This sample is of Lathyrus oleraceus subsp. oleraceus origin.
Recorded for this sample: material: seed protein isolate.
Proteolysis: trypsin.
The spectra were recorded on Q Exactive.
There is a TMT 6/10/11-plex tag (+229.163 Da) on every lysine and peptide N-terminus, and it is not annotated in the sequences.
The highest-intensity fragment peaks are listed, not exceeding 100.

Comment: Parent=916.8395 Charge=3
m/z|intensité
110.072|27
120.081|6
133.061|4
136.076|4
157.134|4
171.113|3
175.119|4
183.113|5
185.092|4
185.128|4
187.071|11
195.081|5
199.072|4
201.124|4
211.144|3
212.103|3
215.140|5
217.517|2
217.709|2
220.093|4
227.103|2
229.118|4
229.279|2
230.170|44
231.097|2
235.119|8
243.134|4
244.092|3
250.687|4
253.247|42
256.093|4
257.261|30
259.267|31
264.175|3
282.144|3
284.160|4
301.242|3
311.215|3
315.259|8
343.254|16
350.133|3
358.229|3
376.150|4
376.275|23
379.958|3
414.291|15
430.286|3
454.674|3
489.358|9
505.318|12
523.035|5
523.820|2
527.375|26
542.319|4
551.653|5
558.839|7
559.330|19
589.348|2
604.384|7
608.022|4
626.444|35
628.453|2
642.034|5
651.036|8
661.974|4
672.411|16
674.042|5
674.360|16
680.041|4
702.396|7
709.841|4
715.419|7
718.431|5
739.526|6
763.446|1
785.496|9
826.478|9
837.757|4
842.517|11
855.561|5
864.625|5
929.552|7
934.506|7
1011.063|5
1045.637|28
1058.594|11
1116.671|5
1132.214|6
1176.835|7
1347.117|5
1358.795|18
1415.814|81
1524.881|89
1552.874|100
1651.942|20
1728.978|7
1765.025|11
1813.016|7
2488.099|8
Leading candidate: EKTLDAIEGHVLGESTLMAIY
Confidence: 0.90
Modifications: only the fixed ones | Formula: C117[13C]8H204N26[15N]2O38S | Theoretical neutral mass: 2747.4821 Da | Precursor mass error: +5.3 ppm | Matched intensity: 42% | Backbone bonds with an ion: 7 of 20 | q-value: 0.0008 | Organism: Pisum sativum | Observed mass: 2747.497 Da
Marked peaks: b5 1045.64, b6 1116.67, b6 2+ 558.84, b8 1358.80, b9 1415.81, b10 1552.87, b11 1651.94, b11 2+ 826.48, b12 1765.03, b15-NH3 2+ 1011.06, a10 1524.88, imm H 110.07, imm Y 136.08, whole tag 230.17